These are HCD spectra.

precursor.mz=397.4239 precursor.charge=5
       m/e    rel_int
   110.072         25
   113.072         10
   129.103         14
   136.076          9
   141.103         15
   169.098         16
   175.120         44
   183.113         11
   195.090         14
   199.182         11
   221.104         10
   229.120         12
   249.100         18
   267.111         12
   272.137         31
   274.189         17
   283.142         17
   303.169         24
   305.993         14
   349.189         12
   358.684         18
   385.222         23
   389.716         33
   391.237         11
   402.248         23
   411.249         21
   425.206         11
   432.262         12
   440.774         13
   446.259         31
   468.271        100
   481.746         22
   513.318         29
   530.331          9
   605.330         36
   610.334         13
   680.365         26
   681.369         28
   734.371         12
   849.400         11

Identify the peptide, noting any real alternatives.
RDLKPANILLDEHGHVR
Confidence: 99%

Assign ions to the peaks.
110.072,imm(H)
141.103,PA-CO internal
169.098,PA internal
175.120,y1
195.090,HG internal
229.120,DL internal
249.100,EH-H2O internal
267.111,EH internal
272.137,b2
274.189,y2
283.142,PAN internal
303.169,y5++
358.684,y6-H2O++
385.222,b3
389.716,b7-NH3++
411.249,y3
425.206,y7++
446.259,b8-NH3++
468.271,y4
481.746,y8++
513.318,b4
605.330,y5
734.371,y6
849.400,y7